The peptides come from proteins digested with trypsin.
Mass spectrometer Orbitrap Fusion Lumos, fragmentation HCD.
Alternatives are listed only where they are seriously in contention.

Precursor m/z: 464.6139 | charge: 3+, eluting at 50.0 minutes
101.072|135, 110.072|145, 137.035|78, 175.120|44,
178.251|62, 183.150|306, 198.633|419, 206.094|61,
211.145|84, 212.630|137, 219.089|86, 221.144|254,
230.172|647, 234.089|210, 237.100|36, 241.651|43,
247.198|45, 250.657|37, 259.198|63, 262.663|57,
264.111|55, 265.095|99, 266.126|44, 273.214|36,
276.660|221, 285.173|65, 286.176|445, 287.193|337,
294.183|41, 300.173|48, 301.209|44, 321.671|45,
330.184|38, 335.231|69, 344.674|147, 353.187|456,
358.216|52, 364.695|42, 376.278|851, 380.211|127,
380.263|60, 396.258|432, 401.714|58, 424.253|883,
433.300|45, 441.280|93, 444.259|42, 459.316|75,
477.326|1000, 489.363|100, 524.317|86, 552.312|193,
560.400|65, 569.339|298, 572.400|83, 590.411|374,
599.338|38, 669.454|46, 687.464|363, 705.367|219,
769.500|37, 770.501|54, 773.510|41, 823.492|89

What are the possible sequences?
[TMT6plex]-GHQH[Oxidation]PLTK[TMT6plex]
Conf.: highly likely

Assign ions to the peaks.
376.28: y1 | 477.33: y2 | 590.41: y3 | 687.46: y4 | 287.19: b1 | 424.25: b2 | 212.63: b2++ | 552.31: b3 | 276.66: b3++ | 705.37: b4 | 353.19: b4++ | 401.71: b5++ | 459.32: y2-H2O | 572.40: y3-H2O | 669.45: y4-H2O | 335.23: y4-H2O++ | 823.49: y5-NH3 | 344.67: b4-NH3++ | 259.20: a1 | 396.26: a2 | 524.32: a3 | 183.15: PL-CO internal | 211.15: PL internal | 266.13: HQ internal | 101.07: imm(Q) | 110.07: imm(H) | 230.17: cleaved tag

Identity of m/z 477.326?
m/z 477.326 is labelled y2, which refers to the last 2 residues (TK), charge 1+.

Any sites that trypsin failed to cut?
Zero missed sites.

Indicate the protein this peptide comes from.
Phenylalanine--tRNA ligase alpha subunit (pheS, B8G0L8), residues 105 to 112.

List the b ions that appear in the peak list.
b1, b2, b3, b4 and b5.